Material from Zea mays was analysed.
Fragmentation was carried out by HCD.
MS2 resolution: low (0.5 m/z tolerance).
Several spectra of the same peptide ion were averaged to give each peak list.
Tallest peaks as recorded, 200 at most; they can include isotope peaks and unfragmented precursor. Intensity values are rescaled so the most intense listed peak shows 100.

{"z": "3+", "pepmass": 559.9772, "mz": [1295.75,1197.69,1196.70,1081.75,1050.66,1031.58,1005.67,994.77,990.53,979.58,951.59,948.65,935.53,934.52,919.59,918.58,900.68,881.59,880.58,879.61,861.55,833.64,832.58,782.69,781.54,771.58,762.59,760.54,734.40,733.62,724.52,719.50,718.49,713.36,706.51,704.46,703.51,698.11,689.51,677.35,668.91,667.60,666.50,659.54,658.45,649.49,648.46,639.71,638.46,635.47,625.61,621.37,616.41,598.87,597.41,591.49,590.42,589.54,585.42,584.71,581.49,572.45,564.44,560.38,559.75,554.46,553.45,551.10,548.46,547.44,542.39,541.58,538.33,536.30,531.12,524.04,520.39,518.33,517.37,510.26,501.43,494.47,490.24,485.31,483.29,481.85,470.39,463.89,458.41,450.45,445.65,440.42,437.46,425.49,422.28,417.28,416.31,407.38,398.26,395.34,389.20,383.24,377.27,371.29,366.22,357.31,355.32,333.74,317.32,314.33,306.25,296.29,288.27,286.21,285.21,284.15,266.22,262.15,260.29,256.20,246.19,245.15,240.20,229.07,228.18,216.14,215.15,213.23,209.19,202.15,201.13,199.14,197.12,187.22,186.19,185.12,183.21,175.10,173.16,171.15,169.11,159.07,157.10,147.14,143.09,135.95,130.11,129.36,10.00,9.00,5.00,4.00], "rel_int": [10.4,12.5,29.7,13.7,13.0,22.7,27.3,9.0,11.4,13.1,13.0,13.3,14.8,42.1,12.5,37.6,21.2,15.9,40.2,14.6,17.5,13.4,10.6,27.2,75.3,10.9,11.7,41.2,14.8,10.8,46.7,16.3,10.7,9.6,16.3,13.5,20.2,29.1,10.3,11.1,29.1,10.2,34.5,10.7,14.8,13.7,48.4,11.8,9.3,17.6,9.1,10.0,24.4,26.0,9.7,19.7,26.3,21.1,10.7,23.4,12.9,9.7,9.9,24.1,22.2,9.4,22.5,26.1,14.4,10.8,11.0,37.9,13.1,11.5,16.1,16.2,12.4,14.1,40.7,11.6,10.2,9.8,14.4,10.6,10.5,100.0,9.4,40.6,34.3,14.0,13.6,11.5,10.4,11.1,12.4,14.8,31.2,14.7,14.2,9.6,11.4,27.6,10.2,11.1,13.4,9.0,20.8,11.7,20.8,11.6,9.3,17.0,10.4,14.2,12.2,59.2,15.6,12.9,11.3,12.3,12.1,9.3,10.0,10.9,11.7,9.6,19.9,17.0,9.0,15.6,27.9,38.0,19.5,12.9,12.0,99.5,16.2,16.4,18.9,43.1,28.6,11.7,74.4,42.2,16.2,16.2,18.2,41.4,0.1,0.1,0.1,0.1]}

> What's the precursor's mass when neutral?
The neutral mass is 1676.910 Da, from (m/z − 1.00728) × 3.

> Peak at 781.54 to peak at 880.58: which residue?
The gap is 99.04, which matches valine (V), residue mass 99.07.

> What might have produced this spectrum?
SPVVVDSNVDLHVAVK (near certain, 99%)

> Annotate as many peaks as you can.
{"185.12": "b2", "781.54": "y7", "157.10": "a2", "284.15": "b3", "648.46": "y12^2 or y6-H2O", "147.14": "y1", "880.58": "y8", "541.58": "y10^2", "666.50": "y6", "416.31": "y4", "1196.70": "y11", "698.11": "y13^2", "383.24": "b4", "782.69": "y7+i", "598.87": "y11^2", "553.45": "y5", "317.32": "y3", "130.11": "y1-NH3", "881.59": "y8+i", "266.22": "b3-H2O", "398.26": "y4-H2O", "1197.69": "y11+i", "256.20": "a3", "246.19": "y2", "228.18": "y2-H2O", "536.30": "y5-NH3", "1295.75": "y12", "667.60": "y6+i", "597.41": "b6", "554.46": "y5+i"}